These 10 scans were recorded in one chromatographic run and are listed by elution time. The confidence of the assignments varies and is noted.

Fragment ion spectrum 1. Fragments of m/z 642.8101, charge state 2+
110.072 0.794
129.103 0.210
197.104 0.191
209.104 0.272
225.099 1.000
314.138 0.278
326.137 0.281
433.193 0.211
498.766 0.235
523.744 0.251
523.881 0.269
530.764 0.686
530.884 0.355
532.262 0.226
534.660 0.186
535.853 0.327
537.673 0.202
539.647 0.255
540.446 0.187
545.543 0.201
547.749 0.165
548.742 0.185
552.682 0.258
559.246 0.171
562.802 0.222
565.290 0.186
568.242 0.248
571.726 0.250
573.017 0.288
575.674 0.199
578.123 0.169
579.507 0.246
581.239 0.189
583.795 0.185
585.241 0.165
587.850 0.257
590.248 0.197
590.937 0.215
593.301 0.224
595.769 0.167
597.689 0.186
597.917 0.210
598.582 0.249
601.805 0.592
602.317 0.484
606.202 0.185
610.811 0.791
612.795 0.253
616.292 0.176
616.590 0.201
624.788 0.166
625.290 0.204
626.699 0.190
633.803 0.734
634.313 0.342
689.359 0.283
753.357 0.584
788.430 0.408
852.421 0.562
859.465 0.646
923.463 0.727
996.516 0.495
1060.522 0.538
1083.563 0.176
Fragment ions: 110.072 imm. H, 197.104 a2, 225.099 b2, 433.193 b4, 498.766 y10-CH4SO^2, 530.764 y10^2, 532.262 b5, 610.811 p-CH4SO^2, 633.803 p-H2O^2, 689.359 y7-CH4SO, 753.357 y7, 788.430 y8-CH4SO, 852.421 y8, 859.465 y9-CH4SO, 923.463 y9, 996.516 y10-CH4SO, 1060.522 y10
Ranking:
  HSHAVSTAAM[Oxidation]TR (highly likely)
Chemical formula: C51H85N19O18S
Intensity explained: 45%
Organism: Homo sapiens
Observed mass: 1283.606 Da

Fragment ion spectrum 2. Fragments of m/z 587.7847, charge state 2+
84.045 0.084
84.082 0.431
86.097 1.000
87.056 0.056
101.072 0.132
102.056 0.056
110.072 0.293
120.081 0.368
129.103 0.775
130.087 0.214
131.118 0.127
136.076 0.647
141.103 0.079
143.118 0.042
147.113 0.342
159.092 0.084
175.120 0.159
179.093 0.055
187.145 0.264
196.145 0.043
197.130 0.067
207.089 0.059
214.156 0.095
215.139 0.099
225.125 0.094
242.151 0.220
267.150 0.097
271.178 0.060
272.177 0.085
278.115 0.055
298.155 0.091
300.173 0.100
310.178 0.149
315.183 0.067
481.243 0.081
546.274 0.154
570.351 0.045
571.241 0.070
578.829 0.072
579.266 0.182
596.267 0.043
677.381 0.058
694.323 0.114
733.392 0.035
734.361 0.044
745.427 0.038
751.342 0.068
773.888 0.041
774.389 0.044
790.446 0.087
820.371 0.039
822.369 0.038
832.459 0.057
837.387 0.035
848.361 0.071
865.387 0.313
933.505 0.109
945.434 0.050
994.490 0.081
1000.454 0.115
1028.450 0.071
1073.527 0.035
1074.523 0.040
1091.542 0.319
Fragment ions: 84.082 imm. K-NH3, 87.056 imm. N, 120.081 imm. F, 129.103 y1-H2O, 130.087 y1-NH3, 136.076 imm. Y, 147.113 y1, 310.178 y2, 579.266 p-NH3^2, 751.342 b6, 837.387 a7, 848.361 b7-NH3, 865.387 b7, 1000.454 a8, 1028.450 b8
Ranking:
  KM[Oxidation]FDVNNYK (less likely)
Observed mass: 1173.555 Da

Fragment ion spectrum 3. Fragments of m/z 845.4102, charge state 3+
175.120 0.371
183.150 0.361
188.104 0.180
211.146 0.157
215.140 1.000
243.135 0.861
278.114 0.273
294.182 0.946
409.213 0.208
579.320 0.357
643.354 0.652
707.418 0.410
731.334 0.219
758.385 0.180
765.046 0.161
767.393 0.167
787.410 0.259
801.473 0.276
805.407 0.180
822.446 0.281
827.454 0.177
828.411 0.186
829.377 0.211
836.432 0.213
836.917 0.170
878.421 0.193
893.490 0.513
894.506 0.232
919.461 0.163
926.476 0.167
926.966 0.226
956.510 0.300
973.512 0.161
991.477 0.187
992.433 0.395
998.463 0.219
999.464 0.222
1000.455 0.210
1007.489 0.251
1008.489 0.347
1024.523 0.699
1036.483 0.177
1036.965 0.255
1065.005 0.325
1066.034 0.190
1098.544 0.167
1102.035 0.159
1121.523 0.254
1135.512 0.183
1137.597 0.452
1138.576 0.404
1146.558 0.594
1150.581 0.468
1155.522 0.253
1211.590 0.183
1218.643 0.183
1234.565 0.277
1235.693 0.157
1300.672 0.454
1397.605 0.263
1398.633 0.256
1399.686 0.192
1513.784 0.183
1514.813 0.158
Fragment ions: nothing assigned
Ranking: unidentified
Observed mass: 2533.209 Da

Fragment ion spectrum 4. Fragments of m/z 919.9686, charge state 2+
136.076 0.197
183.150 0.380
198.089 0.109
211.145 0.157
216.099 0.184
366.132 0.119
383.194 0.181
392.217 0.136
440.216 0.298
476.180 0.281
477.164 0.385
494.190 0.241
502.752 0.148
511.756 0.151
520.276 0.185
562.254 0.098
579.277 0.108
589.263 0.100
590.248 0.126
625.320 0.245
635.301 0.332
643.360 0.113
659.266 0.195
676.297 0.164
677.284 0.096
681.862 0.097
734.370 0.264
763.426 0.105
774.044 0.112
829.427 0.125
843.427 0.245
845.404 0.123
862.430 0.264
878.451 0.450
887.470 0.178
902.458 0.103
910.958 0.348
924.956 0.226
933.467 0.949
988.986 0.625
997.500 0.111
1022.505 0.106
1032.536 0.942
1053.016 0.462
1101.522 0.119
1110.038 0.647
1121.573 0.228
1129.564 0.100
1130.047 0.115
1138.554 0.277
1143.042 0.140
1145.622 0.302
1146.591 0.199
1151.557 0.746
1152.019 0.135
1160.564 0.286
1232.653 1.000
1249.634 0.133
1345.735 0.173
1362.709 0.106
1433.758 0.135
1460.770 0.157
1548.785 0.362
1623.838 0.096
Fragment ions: 136.076 imm. Y, 198.089 b2-H2O, 216.099 b2, 366.132 internal SYD, 392.217 y4, 476.180 b4-H2O, 477.164 b4-NH3, 494.190 b4, 520.276 y5, 589.263 b5-H2O, 590.248 b5-NH3, 635.301 y6, 676.297 b6-H2O, 677.284 b6-NH3, 734.370 y7, 845.404 y8-NH3, 862.430 y8, 910.958 p-H2O^2, 933.467 y9, 1032.536 y10, 1145.622 y11, 1232.653 y12, 1345.735 y13, 1460.770 y14, 1623.838 y15
Ranking:
  QSYDISIVAQVDQTGSK (almost certain)
Chemical formula: C78H127N21O30
Intensity explained: 45%
Organism: Homo sapiens
Observed mass: 1837.923 Da

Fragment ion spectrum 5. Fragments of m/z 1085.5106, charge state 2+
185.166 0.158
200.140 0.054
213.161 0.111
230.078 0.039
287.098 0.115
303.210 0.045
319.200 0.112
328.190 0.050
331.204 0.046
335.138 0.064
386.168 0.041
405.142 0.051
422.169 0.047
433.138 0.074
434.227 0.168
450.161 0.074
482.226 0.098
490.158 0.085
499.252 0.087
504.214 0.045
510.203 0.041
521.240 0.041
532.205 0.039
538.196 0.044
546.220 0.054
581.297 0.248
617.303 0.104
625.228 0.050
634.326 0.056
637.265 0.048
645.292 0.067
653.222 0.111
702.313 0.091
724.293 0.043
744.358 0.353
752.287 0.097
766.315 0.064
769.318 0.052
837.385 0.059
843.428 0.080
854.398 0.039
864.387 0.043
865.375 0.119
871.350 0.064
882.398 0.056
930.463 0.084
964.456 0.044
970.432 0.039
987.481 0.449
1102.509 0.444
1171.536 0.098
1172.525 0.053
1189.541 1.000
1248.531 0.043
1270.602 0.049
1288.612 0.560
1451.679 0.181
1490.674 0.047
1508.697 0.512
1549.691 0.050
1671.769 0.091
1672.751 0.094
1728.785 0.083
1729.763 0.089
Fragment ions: nothing assigned
Ranking: not identified
Observed mass: 2169.007 Da

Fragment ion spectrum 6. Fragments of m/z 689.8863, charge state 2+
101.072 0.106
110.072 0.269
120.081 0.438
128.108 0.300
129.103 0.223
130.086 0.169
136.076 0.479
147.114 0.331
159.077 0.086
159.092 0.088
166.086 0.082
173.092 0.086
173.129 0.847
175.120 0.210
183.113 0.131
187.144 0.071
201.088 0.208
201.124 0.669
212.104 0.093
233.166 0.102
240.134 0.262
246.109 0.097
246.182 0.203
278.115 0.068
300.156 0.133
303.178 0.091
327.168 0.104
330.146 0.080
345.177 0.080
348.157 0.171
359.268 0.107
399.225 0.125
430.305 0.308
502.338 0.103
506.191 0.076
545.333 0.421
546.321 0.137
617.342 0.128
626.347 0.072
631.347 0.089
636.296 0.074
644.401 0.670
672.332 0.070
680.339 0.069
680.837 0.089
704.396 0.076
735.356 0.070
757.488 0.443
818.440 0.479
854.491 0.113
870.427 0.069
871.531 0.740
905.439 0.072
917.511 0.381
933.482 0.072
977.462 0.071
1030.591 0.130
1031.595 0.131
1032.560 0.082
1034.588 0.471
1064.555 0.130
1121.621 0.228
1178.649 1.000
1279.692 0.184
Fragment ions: 129.103 y1-H2O, 130.086 y1-NH3, 147.114 y1, 173.129 a2, 183.113 b2-H2O, 201.124 b2, 246.182 y2, 636.296 b5, 735.356 b6, 1178.649 y9
Ranking:
  TVC[Carbamidomethyl]M[Oxidation]KVLREVK (more likely than not)
Observed mass: 1377.758 Da

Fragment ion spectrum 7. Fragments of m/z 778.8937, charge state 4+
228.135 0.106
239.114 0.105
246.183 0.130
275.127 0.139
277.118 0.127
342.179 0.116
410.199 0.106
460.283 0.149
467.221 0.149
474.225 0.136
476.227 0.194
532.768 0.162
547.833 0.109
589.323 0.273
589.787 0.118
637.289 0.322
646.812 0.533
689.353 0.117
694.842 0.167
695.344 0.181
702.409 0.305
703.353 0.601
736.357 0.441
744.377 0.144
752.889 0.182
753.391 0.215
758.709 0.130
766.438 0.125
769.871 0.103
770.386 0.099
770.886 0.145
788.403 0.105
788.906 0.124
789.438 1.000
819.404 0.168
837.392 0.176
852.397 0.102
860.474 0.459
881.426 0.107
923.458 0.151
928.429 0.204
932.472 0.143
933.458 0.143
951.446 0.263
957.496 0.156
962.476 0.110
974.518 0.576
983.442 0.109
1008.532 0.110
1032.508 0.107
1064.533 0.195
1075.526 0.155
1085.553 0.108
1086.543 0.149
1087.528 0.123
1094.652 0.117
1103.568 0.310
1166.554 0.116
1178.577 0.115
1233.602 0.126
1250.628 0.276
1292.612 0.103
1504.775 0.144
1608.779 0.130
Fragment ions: nothing assigned
Ranking: unassigned
Observed mass: 3111.546 Da

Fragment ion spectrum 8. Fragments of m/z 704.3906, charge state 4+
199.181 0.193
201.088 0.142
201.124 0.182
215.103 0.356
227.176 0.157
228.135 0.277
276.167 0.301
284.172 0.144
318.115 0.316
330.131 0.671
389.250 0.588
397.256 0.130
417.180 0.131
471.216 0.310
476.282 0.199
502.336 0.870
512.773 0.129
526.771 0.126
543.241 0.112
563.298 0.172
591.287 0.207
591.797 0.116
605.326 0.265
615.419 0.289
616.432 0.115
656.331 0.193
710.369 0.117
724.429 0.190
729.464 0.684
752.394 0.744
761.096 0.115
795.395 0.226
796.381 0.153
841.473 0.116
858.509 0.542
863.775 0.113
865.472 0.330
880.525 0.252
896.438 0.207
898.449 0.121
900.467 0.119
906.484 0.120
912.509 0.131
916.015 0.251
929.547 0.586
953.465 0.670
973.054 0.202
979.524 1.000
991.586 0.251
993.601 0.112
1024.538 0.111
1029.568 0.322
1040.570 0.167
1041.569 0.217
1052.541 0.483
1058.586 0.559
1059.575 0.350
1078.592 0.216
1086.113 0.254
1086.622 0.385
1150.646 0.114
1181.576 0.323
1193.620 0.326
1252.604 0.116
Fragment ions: 284.172 y2, 318.115 b3, 397.256 y3, 417.180 b4, 605.326 b11-H2O^2, 724.429 y6, 916.015 y16^2, 991.586 y9, 1029.568 y18^2, 1086.113 y19^2, 1086.622 y19^2 13C
Ranking:
  GMEVVQLNLSRPIEEQGPLDVIIHK (highly likely)
Chemical formula: C124H208N34O38S
Intensity explained: 15%
Organism: Homo sapiens
Observed mass: 2813.533 Da
Further peaks fit a co-eluting peptide: WFHPNITGVEAENLLLTR, 3+, precursor 704.04. Ions: 276.167 y2, 389.250 y3, 471.216 b3, 502.336 y4, 615.419 y5, 729.464 y6, 795.395 b6, 858.509 y7, 896.438 b7, 929.547 y8, 953.465 b8, 1058.586 y9, 1181.576 b10, 1252.604 b11

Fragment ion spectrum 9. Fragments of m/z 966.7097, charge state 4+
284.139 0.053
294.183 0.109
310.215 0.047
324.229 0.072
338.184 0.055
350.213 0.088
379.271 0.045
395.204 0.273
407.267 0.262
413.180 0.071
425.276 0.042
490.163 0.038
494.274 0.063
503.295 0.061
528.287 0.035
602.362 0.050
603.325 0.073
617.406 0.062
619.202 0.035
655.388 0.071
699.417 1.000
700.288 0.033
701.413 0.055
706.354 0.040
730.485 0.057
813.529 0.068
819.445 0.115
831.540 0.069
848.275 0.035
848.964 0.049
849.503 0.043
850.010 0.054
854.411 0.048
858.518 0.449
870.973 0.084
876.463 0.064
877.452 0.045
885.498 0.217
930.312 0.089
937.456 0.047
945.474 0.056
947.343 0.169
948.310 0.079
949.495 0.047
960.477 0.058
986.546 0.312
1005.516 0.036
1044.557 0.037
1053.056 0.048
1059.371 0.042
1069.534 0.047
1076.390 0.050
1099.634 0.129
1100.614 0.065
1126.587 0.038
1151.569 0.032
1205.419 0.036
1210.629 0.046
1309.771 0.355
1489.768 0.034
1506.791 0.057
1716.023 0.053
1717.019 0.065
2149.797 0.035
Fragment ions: 284.139 internal PW, 294.183 internal PPV, 310.215 internal PVL, 324.229 internal LPI, 350.213 y6^2, 407.267 internal PPVL, 425.276 internal PILT, 490.163 b4, 503.295 y4, 602.362 y5, 617.406 internal PPVLPI, 619.202 b5, 655.388 y11^2, 699.417 y6, 706.354 internal PWEPPV, 848.275 b7, 849.503 y15-H2O^2, 850.010 y15-NH3^2, 858.518 y15^2, 885.498 y7, 930.312 b8-NH3, 947.343 b8, 986.546 y8, 1059.371 b9-NH3, 1076.390 b9, 1099.634 y9, 1205.419 b10, 1309.771 y11, 1716.023 y15, 1717.019 y15 13C
Ranking:
  DNMEEDNVEESEEEGPWEPPVLPILTWPVLQSR (highly likely)
Chemical formula: C170H255N41O60S
Intensity explained: 67%
Organism: Homo sapiens
Observed mass: 3862.810 Da

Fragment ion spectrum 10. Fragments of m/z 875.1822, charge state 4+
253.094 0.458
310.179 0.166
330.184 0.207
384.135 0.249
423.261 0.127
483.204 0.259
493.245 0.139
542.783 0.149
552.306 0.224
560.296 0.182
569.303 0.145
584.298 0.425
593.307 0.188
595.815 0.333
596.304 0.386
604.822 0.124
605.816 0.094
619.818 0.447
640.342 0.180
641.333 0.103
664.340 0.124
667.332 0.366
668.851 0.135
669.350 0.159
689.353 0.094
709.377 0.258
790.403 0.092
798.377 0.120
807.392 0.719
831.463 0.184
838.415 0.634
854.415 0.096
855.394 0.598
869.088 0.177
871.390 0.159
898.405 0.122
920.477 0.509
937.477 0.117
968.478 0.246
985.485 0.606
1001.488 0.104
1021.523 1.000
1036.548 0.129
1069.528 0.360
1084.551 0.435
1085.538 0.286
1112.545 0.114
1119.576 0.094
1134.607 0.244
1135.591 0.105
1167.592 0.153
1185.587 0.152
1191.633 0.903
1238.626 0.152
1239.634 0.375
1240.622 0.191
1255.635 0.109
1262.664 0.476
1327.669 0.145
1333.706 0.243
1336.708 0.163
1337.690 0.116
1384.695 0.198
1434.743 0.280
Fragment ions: nothing assigned
Ranking: not identified
Observed mass: 3496.700 Da

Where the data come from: Source species: Homo sapiens. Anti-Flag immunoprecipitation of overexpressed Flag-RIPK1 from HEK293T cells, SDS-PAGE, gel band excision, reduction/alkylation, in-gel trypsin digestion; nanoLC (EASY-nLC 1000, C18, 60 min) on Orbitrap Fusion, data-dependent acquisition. Sample conditions: strain: HEK293T; material: cells; genotype: overexpression of Flag-tagged human RIPK1; treatment: anti-Flag pull-down of Flag-RIPK1; extract: anti-Flag immunoprecipitate, in-gel tryptic digest. Protein digestion was performed with trypsin. Mass spectrometer: Orbitrap Fusion. Fragmentation method: HCD.